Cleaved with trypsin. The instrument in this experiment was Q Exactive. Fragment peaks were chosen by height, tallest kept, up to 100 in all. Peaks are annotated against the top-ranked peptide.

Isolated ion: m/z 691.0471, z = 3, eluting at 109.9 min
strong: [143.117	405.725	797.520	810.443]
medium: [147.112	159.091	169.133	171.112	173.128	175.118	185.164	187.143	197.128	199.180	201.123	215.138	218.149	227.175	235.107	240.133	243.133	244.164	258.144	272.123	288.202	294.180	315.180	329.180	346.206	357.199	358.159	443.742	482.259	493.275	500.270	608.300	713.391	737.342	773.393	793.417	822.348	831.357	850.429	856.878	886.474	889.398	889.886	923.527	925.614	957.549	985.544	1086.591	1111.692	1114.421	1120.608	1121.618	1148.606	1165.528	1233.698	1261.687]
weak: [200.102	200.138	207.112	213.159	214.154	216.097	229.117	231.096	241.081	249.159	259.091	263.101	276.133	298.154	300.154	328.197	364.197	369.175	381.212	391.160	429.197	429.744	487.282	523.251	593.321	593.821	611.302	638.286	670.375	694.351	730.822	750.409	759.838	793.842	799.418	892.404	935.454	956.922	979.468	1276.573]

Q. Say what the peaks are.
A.
y1 +R 175.118
y2 +L 288.202
y6 713.391
y6²⁺ 357.199
y7 +P 810.443
y7²⁺ 405.725
y8 +I 923.527
y9 +Y 1086.591
b6 773.393
b7 +L 886.474
b7²⁺ 443.742
b8 +V 985.544
b8²⁺ 493.275
b9 +Y 1148.606
b10 +I 1261.687
y7-NH3 793.417
a8 957.549
a9 1120.608
a10 1233.698
internal-PPQAE 523.251
a9 isotope 1121.618

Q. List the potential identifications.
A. EYRQPVLVYIPPQAELR
Conf.: secure
Other possibilities: -
Further peaks fit a co-eluting peptide: AVEEKIEWMESHQDAELEDFQAK [z=4] - y1 147.112, b2 171.112, y2 218.149, b3 300.154, y3 346.206, b4 429.197, y5 608.300, b6 670.375, y6 737.342, b7 799.418, y7 850.429, y8 979.468, y10 1165.528